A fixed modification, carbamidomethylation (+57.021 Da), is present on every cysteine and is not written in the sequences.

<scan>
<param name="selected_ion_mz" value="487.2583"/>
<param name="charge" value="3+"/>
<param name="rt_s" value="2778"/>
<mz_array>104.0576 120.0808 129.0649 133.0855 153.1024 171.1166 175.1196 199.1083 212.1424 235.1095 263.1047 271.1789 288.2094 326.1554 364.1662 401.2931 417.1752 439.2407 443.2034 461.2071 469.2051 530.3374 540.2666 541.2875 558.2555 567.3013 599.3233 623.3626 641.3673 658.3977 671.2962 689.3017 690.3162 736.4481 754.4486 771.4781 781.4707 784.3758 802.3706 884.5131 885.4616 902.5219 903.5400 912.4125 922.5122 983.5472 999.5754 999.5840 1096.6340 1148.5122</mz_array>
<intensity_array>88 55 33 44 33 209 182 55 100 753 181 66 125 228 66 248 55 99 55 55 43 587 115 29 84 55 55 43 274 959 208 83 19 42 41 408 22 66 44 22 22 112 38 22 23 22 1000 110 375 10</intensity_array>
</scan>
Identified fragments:
120.0808	Imm-F
175.1196	y1
199.1083	int TP
235.1095	a2
263.1047	b2
271.1789	y2-NH3
288.2094	y2
326.1554	int PPM
401.2931	y3
439.2407	int PPML
443.2034	b4-H2O
461.2071	b4
530.3374	y4
558.2555	b5
567.3013	int PPMLQ
641.3673	y5-NH3
658.3977	y5
671.2962	b6-H2O
689.3017	b6
754.4486	y6-NH3
771.4781	y6
784.3758	b7-H2O
802.3706	b7
884.5131	y7-H2O
902.5219	y7
912.4125	b8-H2O
999.5754	y8
1096.6340	y9
Sequence: DFTPPMLQELLR
Certainty: 99%
Chemical formula: C66H106N16O19S
Calculated mass: 1458.7541 Da
Precursor mass error: -0.7 ppm
Intensity explained: 84%
Cleavages seen: 10 of 11
Observed mass: 1458.753 Da

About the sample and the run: Taxon: Cucumis melo var. momordica. Protease used: trypsin. Recorded on TripleTOF 5600.